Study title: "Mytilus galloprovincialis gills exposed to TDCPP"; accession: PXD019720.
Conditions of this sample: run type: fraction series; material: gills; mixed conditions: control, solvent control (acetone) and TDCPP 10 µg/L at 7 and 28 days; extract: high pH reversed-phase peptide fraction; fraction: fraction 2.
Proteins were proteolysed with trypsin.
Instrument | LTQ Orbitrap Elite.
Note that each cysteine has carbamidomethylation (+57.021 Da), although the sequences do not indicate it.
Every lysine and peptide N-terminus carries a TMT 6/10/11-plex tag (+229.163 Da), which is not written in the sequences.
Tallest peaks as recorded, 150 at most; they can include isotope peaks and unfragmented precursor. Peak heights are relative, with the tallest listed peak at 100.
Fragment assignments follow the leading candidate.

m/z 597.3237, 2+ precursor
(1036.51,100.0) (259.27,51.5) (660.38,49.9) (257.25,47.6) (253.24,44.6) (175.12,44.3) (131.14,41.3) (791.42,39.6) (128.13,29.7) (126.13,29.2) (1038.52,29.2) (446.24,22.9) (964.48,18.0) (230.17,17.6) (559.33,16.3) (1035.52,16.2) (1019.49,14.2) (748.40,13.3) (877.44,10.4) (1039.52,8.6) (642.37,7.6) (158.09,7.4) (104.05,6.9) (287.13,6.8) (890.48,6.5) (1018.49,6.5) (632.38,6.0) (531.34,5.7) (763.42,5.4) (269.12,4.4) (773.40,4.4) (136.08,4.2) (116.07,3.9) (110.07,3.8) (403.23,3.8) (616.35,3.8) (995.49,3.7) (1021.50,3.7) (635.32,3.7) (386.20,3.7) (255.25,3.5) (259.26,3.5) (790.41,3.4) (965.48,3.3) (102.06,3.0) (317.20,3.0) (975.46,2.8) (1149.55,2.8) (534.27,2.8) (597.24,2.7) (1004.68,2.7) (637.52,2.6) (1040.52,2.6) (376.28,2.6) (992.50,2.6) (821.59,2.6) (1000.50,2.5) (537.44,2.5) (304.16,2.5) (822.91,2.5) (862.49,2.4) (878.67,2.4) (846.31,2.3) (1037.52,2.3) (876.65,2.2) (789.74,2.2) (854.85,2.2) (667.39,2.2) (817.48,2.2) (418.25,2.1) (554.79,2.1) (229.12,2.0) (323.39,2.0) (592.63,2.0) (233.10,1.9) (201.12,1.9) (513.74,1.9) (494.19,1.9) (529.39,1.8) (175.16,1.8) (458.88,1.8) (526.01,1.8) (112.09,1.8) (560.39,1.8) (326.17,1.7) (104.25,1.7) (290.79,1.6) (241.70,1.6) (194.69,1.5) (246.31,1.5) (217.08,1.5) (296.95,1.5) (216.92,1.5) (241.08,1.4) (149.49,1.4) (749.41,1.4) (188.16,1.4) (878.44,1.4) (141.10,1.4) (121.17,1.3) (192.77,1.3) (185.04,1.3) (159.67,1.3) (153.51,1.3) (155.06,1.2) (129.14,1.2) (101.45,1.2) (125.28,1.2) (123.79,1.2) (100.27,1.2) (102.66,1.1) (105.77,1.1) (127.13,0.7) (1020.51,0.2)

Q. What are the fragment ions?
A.
  175.12 y1 +R
  304.16 y2 +E
  403.23 y3 +V
  534.27 y4 +M
  635.32 y5 +T
  748.40 y6 +I
  877.44 y7 +E
  317.20 b1 +S
  446.24 b2 +E
  559.33 b3 +I
  660.38 b4 +T
  791.42 b5 +M
  890.48 b6 +V
  158.09 y1-NH3
  287.13 y2-NH3
  386.20 y3-NH3
  642.37 b4-H2O
  418.25 a2
  531.34 a3
  632.38 a4
  763.42 a5
  862.49 a6
  102.06 immonium E
  104.05 immonium M
  112.09 immonium R-NH3
  230.17 intact tag
  126.13 tag reporter
  127.13 tag reporter
  128.13 tag reporter
  129.14 tag reporter
  131.14 tag reporter
  749.41 y6+i
  878.44 y7+i

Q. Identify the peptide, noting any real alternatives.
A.
  SEITMVER	0.99